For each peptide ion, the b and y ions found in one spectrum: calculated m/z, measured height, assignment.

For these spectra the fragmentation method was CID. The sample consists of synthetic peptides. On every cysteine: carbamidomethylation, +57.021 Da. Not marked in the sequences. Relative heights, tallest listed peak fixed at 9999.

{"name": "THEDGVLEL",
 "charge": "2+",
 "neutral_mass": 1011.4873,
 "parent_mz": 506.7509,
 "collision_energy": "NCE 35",
 "ions": [[239.114, 60, "b2"], [242.095, 41, "b4^2"], [261.145, 1372, "y2"], [320.140, 43, "b6^2"], [368.156, 169, "b3"], [374.229, 1604, "y3"], [376.682, 720, "b7^2"], [441.204, 9999, "b8^2"], [473.297, 42, "y4"], [483.183, 358, "b4"], [530.318, 52, "y5"], [540.205, 74, "b5"], [639.273, 3139, "b6"], [645.345, 57, "y6"], [752.357, 5244, "b7"], [774.388, 39, "y7"], [881.400, 5390, "b8"]]}

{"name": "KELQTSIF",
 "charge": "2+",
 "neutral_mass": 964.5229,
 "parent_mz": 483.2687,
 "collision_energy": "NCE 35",
 "ions": [[166.086, 3239, "y1"], [258.145, 64, "b2"], [279.170, 571, "y2"], [344.187, 86, "b6^2"], [366.202, 357, "y3"], [371.229, 391, "b3"], [400.729, 867, "b7^2"], [467.250, 1189, "y4"], [499.287, 1205, "b4"], [595.309, 337, "y5"], [600.335, 726, "b5"], [687.367, 1103, "b6"], [708.393, 215, "y6"], [800.451, 9999, "b7"]]}

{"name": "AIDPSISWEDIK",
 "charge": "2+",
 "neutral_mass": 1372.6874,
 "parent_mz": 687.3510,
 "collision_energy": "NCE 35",
 "ions": [[260.197, 651, "y2"], [300.155, 2262, "b3"], [375.224, 338, "y3"], [389.193, 19, "y6^2"], [397.208, 86, "b4"], [484.240, 311, "b5"], [489.251, 73, "y8^2"], [504.266, 588, "y4"], [537.777, 6806, "y9^2"], [595.290, 9999, "y10^2"], [597.324, 1846, "b6"], [651.832, 142, "y11^2"], [690.346, 22, "y5"], [777.378, 4218, "y6"], [870.436, 421, "b8"], [890.462, 576, "y7"], [977.494, 430, "y8"], [999.478, 315, "b9"], [1074.547, 8691, "y9"], [1114.505, 838, "b10"], [1189.573, 5991, "y10"], [1227.589, 519, "b11"]]}

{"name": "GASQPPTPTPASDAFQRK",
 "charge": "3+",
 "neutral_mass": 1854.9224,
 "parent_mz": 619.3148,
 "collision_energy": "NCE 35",
 "ions": [[216.098, 350, "b3"], [216.140, 350, "y3^2"], [303.214, 3, "y2"], [325.193, 14, "y5^2"], [344.156, 497, "b4"], [382.706, 2, "y6^2"], [426.222, 4, "y7^2"], [431.272, 3, "y3"], [441.209, 107, "b5"], [510.267, 9, "y9^2"], [560.791, 13, "y10^2"], [578.341, 50, "y4"], [609.317, 97, "y11^2"], [639.310, 9, "b7"], [649.378, 7, "y5"], [659.841, 30, "y12^2"], [708.367, 764, "y13^2"], [756.894, 9999, "y14^2"], [764.405, 4, "y6"], [820.923, 63, "y15^2"], [837.410, 8, "b9"], [855.416, 23, "b17^2"], [864.439, 40, "y16^2"], [899.958, 1, "y17^2"], [922.474, 2, "y8"], [934.463, 3, "b10"], [1005.500, 1, "b11"], [1019.527, 1, "y9"], [1207.559, 1, "b13"], [1217.627, 2, "y11"]]}

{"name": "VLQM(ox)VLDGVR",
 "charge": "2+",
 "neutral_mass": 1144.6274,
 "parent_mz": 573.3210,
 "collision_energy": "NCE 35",
 "ions": [[175.119, 1324, "y1"], [213.160, 900, "b2"], [274.187, 372, "y2"], [280.164, 19, "y5^2"], [329.698, 177, "y6^2"], [331.209, 3615, "y3"], [341.218, 1084, "b3"], [403.215, 115, "y7^2"], [446.236, 4731, "y4"], [467.245, 9999, "y8^2"], [488.254, 1545, "b4"], [523.787, 2539, "y9^2"], [559.320, 5444, "y5"], [587.322, 1704, "b5"], [658.388, 2629, "y6"], [700.406, 2347, "b6"], [805.424, 4287, "y7"], [815.433, 2158, "b7"], [872.455, 383, "b8"], [933.482, 4028, "y8"], [971.523, 4328, "b9"], [1046.566, 90, "y9"]]}

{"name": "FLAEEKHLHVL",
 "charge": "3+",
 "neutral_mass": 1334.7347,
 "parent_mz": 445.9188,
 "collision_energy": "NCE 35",
 "ions": [[132.102, 35, "y1"], [231.170, 170, "y2"], [241.160, 3, "y4^2"], [261.160, 1212, "b2"], [309.690, 225, "y5^2"], [332.197, 103, "b3"], [368.229, 148, "y3"], [373.737, 365, "y6^2"], [428.222, 133, "b7^2"], [438.259, 281, "y7^2"], [461.239, 38, "b4"], [481.313, 138, "y4"], [484.764, 19, "b8^2"], [502.780, 340, "y8^2"], [538.298, 9999, "y9^2"], [553.293, 387, "b9^2"], [590.282, 110, "b5"], [594.840, 2208, "y10^2"], [602.827, 1090, "b10^2"], [618.372, 270, "y5"], [718.377, 50, "b6"], [746.467, 20, "y6"], [855.436, 5, "b7"], [875.510, 28, "y7"], [968.520, 5, "b8"]]}

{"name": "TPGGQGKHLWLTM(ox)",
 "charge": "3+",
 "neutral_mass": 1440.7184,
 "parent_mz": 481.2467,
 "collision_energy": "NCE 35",
 "ions": [[166.053, 2626, "y1"], [199.108, 641, "b2"], [256.129, 75, "b3"], [267.101, 2297, "y2"], [313.151, 164, "b4"], [380.185, 861, "y3"], [382.196, 478, "b8^2"], [438.738, 2091, "b9^2"], [441.209, 168, "b5"], [472.755, 971, "y7^2"], [498.231, 52, "b6"], [501.266, 111, "y8^2"], [531.778, 1653, "b10^2"], [565.295, 614, "y9^2"], [566.264, 1425, "y4"], [588.320, 4828, "b11^2"], [593.805, 126, "y10^2"], [622.316, 4018, "y11^2"], [626.326, 340, "b7"], [638.844, 9999, "b12^2"], [670.843, 3018, "y12^2"], [679.348, 280, "y5"], [763.385, 46, "b8"], [816.407, 48, "y6"], [876.469, 131, "b9"], [944.502, 10, "y7"], [1001.524, 17, "y8"], [1062.548, 16, "b10"], [1129.582, 12, "y9"], [1175.632, 4, "b11"]]}

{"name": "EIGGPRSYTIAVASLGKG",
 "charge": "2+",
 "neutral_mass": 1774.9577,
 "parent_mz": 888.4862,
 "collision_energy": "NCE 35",
 "ions": [[261.156, 283, "y3"], [300.155, 123, "b3"], [357.177, 181, "b4"], [374.240, 1247, "y4"], [408.253, 104, "y9^2"], [461.272, 1097, "y5"], [481.241, 332, "b9^2"], [532.309, 1970, "y6"], [540.308, 181, "y11^2"], [573.301, 1609, "b11^2"], [610.331, 763, "b6"], [622.835, 1178, "b12^2"], [631.377, 911, "y7"], [658.354, 474, "b13^2"], [697.363, 191, "b7"], [701.870, 1151, "b14^2"], [702.414, 986, "y8"], [710.401, 1042, "y14^2"], [758.412, 814, "b15^2"], [767.423, 1960, "y16^2"], [815.499, 678, "y9"], [823.965, 1390, "y17^2"], [850.970, 9999, "b17^2"], [860.426, 2780, "b8"], [916.546, 1028, "y10"], [961.474, 981, "b9"], [1074.558, 1730, "b10"], [1079.609, 330, "y11"], [1145.595, 2298, "b11"], [1166.642, 212, "y12"], [1244.663, 3698, "b12"], [1315.700, 2722, "b13"], [1322.743, 98, "y13"], [1402.733, 850, "b14"], [1419.795, 158, "y14"], [1476.817, 33, "y15"], [1515.817, 2477, "b15"], [1533.838, 37, "y16"], [1572.838, 1614, "b16"]]}

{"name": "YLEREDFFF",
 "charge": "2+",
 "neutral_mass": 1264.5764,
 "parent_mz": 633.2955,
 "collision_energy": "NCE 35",
 "ions": [[277.155, 673, "b2"], [313.155, 3413, "y2"], [346.174, 25, "b5^2"], [403.688, 265, "b6^2"], [406.197, 311, "b3"], [460.223, 539, "y3"], [477.222, 1050, "b7^2"], [495.222, 420, "y7^2"], [550.756, 9999, "b8^2"], [551.764, 1455, "y8^2"], [562.298, 948, "b4"], [575.250, 2348, "y4"], [691.341, 1245, "b5"], [704.293, 213, "y5"], [806.368, 1306, "b6"], [860.394, 401, "y6"], [953.436, 5497, "b7"], [989.436, 1211, "y7"], [1100.505, 4794, "b8"], [1102.520, 224, "y8"]]}